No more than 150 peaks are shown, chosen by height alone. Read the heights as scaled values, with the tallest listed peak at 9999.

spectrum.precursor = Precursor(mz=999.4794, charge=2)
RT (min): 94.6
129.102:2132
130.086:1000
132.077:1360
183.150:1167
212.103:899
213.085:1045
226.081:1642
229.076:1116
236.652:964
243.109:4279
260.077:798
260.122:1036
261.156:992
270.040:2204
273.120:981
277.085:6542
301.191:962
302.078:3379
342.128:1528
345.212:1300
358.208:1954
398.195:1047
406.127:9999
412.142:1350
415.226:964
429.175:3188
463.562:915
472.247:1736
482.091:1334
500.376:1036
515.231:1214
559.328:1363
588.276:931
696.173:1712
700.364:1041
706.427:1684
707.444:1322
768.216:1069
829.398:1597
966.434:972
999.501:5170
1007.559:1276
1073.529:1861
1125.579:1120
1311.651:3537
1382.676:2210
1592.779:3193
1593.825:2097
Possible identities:
1. M[Oxidation]EEPIAADSPYVLFSANK (probable, 90%)
Elemental formula: C89H136N20O30S
Error: -0.5 ppm
Bonds covered: 6 of 17
Observed mass: 1996.944 Da
Residues whose order the peaks leave open: M1-E2, P4-I5, A7-D8, S9-A16, N17-K18
Peak assignments: 406.127 b3 | 277.085 b2 | 1311.651 y12 | 1382.676 y13 | 129.102 y1-H2O | 342.128 b3-CH4SO | 1125.579 y10 | 213.085 b2-CH4SO | 130.086 y1-NH3 | 261.156 y2 | 273.120 internal SAN

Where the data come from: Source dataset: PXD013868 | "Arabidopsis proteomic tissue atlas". The origin of the sample is Arabidopsis thaliana. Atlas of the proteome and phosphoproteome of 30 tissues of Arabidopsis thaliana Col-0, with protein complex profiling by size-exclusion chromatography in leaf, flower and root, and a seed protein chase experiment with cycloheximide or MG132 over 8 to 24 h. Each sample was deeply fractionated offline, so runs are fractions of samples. Recorded for this sample: strain: Columbia-0; genotype: wild type. Proteolytic enzyme: trypsin. These are HCD spectra acquired on Q Exactive HF.